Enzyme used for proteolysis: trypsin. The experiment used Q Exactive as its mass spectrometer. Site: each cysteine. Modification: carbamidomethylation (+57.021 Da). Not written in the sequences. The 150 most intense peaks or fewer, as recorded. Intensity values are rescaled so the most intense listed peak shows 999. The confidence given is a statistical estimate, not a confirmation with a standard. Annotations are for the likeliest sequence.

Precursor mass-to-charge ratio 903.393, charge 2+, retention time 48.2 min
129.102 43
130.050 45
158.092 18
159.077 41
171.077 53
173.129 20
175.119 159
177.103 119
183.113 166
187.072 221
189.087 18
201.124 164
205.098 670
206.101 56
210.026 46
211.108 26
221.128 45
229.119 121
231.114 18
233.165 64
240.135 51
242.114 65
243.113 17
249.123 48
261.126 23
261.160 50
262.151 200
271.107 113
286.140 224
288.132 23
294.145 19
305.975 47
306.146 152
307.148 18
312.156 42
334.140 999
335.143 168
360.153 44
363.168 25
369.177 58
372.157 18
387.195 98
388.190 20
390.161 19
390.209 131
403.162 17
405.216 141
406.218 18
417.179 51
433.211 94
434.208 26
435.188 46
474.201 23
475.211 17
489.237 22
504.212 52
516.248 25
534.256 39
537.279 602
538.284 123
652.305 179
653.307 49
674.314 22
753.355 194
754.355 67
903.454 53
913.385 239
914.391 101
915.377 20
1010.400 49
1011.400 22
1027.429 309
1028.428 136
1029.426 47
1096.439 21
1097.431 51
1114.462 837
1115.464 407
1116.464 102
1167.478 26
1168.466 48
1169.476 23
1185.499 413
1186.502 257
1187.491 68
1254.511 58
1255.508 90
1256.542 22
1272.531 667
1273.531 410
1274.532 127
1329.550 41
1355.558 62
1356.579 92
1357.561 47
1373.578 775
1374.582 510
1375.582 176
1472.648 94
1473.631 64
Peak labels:
175.119  y(1) +R
262.151  y(2) +S
390.209  y(3) +Q
537.279  y(4) +F
652.305  y(5) +D
753.355  y(6) +T
913.385  y(7) +C
1027.429  y(8) +N
1114.462  y(9) +S
1185.499  y(10) +A
1272.531  y(11) +S
1373.578  y(12) +T
1472.648  y(13) +V
205.098  b(2) +FG
334.140  b(3) +E
433.211  b(4) +V
534.256  b(5) +T
158.092  y(1)-NH3
1010.400  y(8)-NH3
1097.431  y(9)-NH3
1167.478  y(10)-H2O
1168.466  y(10)-NH3
1254.511  y(11)-H2O
1255.508  y(11)-NH3
1355.558  y(12)-H2O
516.248  b(5)-H2O
674.314  b(7)-H2O
177.103  a(2)
306.146  a(3)
405.216  a(4)
159.077  int SA
171.077  int TS-H2O
173.129  int VT-CO
183.113  int VT-H2O
187.072  int GE
189.087  int TS
201.124  int VT
211.108  int EV-H2O
229.119  int EV
286.140  int GEV
360.153  int SASN
363.168  int FQS
206.101  b(2) isotope
307.148  a(3) isotope
335.143  b(3) isotope
406.218  a(4) isotope
538.284  y(4) isotope
653.307  y(5) isotope
754.355  y(6) isotope
914.391  y(7) isotope
1011.400  y(8)-NH3 isotope
1028.428  y(8) isotope
1029.426  y(8) 2nd isotope
1115.464  y(9) isotope
1116.464  y(9) 2nd isotope
1169.476  y(10)-NH3 isotope
1186.502  y(10) isotope
1273.531  y(11) isotope
1274.532  y(11) 2nd isotope
1374.582  y(12) isotope
1375.582  y(12) 2nd isotope
Proposed peptide: FGEVTSASNCTDFQSR
Confidence: 0.99
Not ruled out: none found
Explained intensity: 87%; Backbone bonds with an ion: 14 of 15; Precursor neutral mass: 1804.771 Da